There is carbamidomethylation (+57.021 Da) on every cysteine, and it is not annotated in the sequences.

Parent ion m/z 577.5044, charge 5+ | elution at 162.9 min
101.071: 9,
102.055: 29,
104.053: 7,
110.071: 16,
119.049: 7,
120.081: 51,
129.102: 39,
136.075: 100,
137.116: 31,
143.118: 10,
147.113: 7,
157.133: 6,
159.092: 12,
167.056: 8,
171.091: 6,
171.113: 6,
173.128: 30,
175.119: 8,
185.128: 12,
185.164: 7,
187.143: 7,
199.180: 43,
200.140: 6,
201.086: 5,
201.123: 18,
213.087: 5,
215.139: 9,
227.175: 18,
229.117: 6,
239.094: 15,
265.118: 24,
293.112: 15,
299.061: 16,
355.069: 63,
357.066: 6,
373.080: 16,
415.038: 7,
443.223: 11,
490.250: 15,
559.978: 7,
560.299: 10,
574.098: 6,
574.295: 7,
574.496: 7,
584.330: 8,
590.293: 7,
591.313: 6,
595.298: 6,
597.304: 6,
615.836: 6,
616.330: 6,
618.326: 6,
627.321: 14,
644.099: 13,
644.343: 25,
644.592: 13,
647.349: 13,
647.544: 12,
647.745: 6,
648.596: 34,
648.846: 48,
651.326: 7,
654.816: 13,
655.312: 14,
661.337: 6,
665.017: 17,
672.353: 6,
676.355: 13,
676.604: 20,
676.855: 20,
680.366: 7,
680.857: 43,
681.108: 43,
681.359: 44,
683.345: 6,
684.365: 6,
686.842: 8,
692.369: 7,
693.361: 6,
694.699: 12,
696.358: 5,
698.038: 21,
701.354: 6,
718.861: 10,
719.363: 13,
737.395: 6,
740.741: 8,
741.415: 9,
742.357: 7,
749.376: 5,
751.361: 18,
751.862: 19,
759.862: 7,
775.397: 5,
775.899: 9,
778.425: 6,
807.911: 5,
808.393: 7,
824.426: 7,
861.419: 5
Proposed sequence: YEEEIKVLSDKLKEAETRAEFAER, 0.99
Mods: none; Molecular formula: C126H203N33O44; Calculated monoisotopic mass: 2882.4662 Da; Precursor mass error: +6.7 ppm; From protein: Tropomyosin alpha-1 chain (TPM1, P09493); Residues: 221-244; Measured neutral mass: 2882.486 Da
Assignments:
102.06 → imm(E)
120.08 → imm(F)
136.08 → imm(Y)
175.12 → y1
265.12 → a2
293.11 → b2
490.25 → y8^2+
559.98 → y14^3+
574.10 → parent-17^5+
574.30 → parent-17^5+ M+1
574.50 → parent-17^5+ M+2
590.29 → y10^2+
627.32 → y16^3+
654.82 → y11^2+
655.31 → y11^2+ M+1
665.02 → y17^3+
698.04 → y18^3+
718.86 → y12^2+
719.36 → y12^2+ M+1
740.74 → y19^3+
775.40 → y13^2+
775.90 → y13^2+ M+1
778.43 → y20^3+
861.42 → y7-17

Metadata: The sample was taken from Homo sapiens. Recorded for this sample: material: prostate tissue (FFPE radical prostatectomy); extract: whole cell protein extract, SAX fractionated; method: Super-SILAC spike-in reference, Q Exactive. Digestion of the proteins employed trypsin. Precursor fragmentation: HCD.